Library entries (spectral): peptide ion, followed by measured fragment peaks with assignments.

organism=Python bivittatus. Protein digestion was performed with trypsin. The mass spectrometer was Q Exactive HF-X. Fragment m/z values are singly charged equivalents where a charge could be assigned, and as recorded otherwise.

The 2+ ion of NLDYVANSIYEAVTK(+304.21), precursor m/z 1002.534
110.072 ... 146
120.081 ... 62
136.076 ... 186 "immonium Y"
175.119 ... 48
200.139 ... 231 "a2"
211.108 ... 91 "b2-NH3"
228.134 ... 684 "b2"
230.170 ... 171
232.177 ... 41
233.180 ... 75
235.144 ... 68 "int. YV-CO"
251.103 ... 61 "int. DY-CO"
263.139 ... 70 "int. YV"
273.119 ... 41 "int. ANS"
279.098 ... 193 "int. DY"
293.113 ... 45 "int. YE"
305.214 ... 170 "cleaved tag"
323.225 ... 101
325.150 ... 50 "b3-H2O"
326.134 ... 61 "b3-NH3"
343.161 ... 634 "b3"
364.150 ... 54 "int. YEA"
378.166 ... 111 "int. DYV"
388.289 ... 116
392.182 ... 43 "int. LDY"
397.208 ... 55
449.204 ... 53 "int. DYVA"
451.320 ... 842 "y1"
461.203 ... 53
473.239 ... 42
478.230 ... 114 "a4"
489.197 ... 45 "b4-NH3"
492.209 ... 56
506.225 ... 305 "b4"
532.240 ... 43
550.389 ... 88
552.368 ... 1000 "y2"
560.271 ... 67
577.298 ... 64 "a5"
588.266 ... 61 "b5-NH3"
605.293 ... 150 "b5"
651.436 ... 475 "y3"
659.301 ... 58 "b6-NH3"
676.331 ... 83 "b6"
722.473 ... 505 "y4"
833.507 ... 61 "y5-H2O"
842.363 ... 49
851.516 ... 340 "y5"
859.394 ... 41 "b8-H2O"
882.420 ... 64
944.574 ... 83
978.557 ... 43
1014.579 ... 766 "y6"
1081.632 ... 73
1117.677 ... 60
1127.663 ... 184 "y7"
1214.695 ... 212 "y8"
1228.700 ... 48
1299.741 ... 42
1311.716 ... 60 "y9-NH3"
1328.739 ... 177 "y9"
1382.744 ... 40 "y10-NH3"
1399.775 ... 263 "y10"
1498.842 ... 46 "y11"
Est. probability: 0.99